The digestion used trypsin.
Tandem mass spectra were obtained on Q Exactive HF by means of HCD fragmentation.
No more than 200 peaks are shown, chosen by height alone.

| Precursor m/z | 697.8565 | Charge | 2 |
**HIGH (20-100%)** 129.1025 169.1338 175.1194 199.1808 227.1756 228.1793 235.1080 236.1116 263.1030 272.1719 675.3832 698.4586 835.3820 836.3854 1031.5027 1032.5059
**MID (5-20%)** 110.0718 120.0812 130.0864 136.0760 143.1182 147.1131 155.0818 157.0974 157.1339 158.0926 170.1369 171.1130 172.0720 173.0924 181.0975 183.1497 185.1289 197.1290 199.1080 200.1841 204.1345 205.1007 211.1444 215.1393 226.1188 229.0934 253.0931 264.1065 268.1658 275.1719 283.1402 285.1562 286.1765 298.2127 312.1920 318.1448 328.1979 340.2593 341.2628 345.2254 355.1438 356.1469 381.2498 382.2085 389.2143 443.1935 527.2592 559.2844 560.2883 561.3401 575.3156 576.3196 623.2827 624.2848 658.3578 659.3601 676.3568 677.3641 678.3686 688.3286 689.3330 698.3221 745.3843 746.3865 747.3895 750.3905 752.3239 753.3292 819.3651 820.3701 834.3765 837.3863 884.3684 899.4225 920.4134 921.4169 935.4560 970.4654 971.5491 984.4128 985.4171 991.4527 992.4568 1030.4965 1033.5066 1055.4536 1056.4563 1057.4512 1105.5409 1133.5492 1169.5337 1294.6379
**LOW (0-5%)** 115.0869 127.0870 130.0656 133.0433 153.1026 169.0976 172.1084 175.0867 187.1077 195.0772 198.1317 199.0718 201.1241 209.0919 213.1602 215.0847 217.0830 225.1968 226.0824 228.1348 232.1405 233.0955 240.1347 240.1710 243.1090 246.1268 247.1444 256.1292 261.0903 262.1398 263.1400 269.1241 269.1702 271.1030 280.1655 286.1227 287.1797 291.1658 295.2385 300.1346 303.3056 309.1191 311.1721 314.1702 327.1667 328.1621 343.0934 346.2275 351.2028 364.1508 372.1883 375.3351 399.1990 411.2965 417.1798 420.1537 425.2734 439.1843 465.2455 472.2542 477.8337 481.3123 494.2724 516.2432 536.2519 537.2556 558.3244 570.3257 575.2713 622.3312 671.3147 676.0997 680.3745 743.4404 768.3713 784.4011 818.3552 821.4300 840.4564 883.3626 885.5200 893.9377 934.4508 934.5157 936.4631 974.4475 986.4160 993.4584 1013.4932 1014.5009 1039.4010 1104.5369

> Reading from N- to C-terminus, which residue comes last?
Lysine (K).

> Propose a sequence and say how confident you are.
LLLATMESM[+15.9949]NAGK
Match confidence: 0.99
Other candidates: n/a

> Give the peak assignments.
129.1025 → y1-H2O
130.0864 → y1-NH3
147.1131 → y1
187.1077 → y2-NH3
199.1808 → a2
200.1841 → a2 M+1
204.1345 → y2
227.1756 → b2
228.1793 → b2 M+1
243.1090 → internal-NAG
268.1658 → internal-LAT-H2O
269.1702 → internal-LAT-H2O M+1
275.1719 → y3
286.1765 → internal-LAT
287.1797 → internal-LAT M+1
298.2127 → internal-LLA
340.2593 → b3
341.2628 → b3 M+1
372.1883 → y4-NH3
389.2143 → y4
411.2965 → b4
420.1537 → internal-SM[+15.9949]NA
472.2542 → y5-CH4SO
536.2519 → y5
537.2556 → y5 M+1
559.2844 → y6-CH4SO
560.2883 → y6-CH4SO M+1
623.2827 → y6
624.2848 → y6 M+1
688.3286 → y7-CH4SO
689.3330 → y7-CH4SO M+1
752.3239 → y7
753.3292 → y7 M+1
819.3651 → y8-CH4SO
883.3626 → y8
920.4134 → y9-CH4SO
984.4128 → y9
991.4527 → y10-CH4SO
1055.4536 → y10
1104.5369 → y11-CH4SO

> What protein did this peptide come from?
Aldehyde dehydrogenase, cytosolic 1 (Aldh1a7, O35945), residues 101 to 113.

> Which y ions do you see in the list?
y1, y2, y3, y4, y5, y6, y7, y8, y9 and y10.

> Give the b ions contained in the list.
b2, b3 and b4.